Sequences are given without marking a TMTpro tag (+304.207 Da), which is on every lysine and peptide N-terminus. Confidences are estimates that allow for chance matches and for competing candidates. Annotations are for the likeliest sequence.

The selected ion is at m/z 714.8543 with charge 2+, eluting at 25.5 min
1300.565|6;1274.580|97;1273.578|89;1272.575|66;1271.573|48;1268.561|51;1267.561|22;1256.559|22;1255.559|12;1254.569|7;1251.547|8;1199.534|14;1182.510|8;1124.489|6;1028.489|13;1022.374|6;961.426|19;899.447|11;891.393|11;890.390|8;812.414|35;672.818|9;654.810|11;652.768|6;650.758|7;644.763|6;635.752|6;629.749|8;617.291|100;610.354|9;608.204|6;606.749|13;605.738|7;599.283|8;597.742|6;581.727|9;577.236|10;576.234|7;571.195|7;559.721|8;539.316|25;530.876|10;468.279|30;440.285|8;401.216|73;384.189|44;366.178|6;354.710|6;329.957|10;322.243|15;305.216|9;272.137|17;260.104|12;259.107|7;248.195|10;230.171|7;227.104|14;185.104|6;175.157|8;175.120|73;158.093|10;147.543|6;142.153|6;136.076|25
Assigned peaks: 175.120 y1 +R | 401.216 y3 +PE | 617.291 y5 +SE | 890.390 y8 +ASD | 961.426 y9 +A | 468.279 b1 +Y | 539.316 b2 +A | 610.354 b3 +A | 812.414 b5 +SD | 899.447 b6 +S | 1028.489 b7 +E | 158.093 y1-NH3 | 384.189 y3-NH3 | 599.283 y5-H2O | 440.285 a1 | 227.104 int. EP | 136.076 immonium Y | 305.216 intact tag
Candidate peptides:
- YAASDSEPER (confident, 99%)
Modifications: only the fixed ones
Mass error: +6.1 ppm
Intensity explained: 42%
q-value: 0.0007
Taxon: Mus musculus
Measured neutral mass: 1427.694 Da

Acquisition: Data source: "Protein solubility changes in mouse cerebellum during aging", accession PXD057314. Organism: Mus musculus. Sample conditions: run type: fraction series; material: cerebellum; fraction: 30. Proteolysis: trypsin. MS/MS on Orbitrap Exploris 480, fragmentation by HCD.